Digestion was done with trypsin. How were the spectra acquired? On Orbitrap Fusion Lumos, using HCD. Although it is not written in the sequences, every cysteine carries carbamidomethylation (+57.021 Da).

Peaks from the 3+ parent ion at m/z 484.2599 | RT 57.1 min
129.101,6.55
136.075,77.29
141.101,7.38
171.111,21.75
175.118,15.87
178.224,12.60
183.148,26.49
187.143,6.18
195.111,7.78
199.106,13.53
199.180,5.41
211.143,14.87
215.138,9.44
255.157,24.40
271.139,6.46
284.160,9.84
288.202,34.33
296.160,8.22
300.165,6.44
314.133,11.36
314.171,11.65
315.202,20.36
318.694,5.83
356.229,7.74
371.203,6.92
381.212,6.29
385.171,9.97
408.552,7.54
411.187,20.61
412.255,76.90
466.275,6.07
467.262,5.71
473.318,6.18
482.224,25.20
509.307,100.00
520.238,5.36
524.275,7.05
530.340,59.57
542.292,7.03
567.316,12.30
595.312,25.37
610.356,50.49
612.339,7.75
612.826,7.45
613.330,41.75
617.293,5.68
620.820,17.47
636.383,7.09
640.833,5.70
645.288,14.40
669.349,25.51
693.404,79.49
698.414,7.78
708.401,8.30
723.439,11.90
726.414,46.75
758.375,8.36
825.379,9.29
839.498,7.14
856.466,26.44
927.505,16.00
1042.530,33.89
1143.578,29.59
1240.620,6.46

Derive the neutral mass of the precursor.
Result 1449.758 Da; calc: (m/z − 1.00728) × 3.

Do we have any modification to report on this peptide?
Yes. To be listed: a diglycine remnant of ubiquitin on K9.

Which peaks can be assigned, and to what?
175.118 (y1 +R); 288.202 (y2 +L); 530.340 (y3 +K[GG]); 693.404 (y4 +Y); 856.466 (y5 +Y); 927.505 (y6 +A); 1042.530 (y7 +D); 1143.578 (y8 +T); 1240.620 (y9 +P); 620.820 (y9^2); 669.349 (y10^2 +P); 211.143 (b2 +LP); 524.275 (b5 +PTD); 595.312 (b6 +A); 758.375 (b7 +Y); 183.148 (a2); 567.316 (a6); 171.111 (internal PT-CO); 195.111 (internal PP); 199.106 (internal PT); 296.160 (internal PPT); 314.133 (internal PTD); 356.229 (internal K[GG]L); 385.171 (internal PTDA); 411.187 (internal PPTD); 482.224 (internal PPTDA); 645.288 (internal PPTDAY); 136.075 (Imm-Y)

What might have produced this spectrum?
LPPTDAYYK[GG]LR (confidence 0.99)

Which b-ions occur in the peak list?
b2, b5, b6 and b7.

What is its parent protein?
116 kDa U5 small nuclear ribonucleoprotein component (EFTUD2, Q15029), residues 269 to 279.

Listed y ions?
y1, y2, y3, y4, y5, y6, y7, y8, y9 and y10.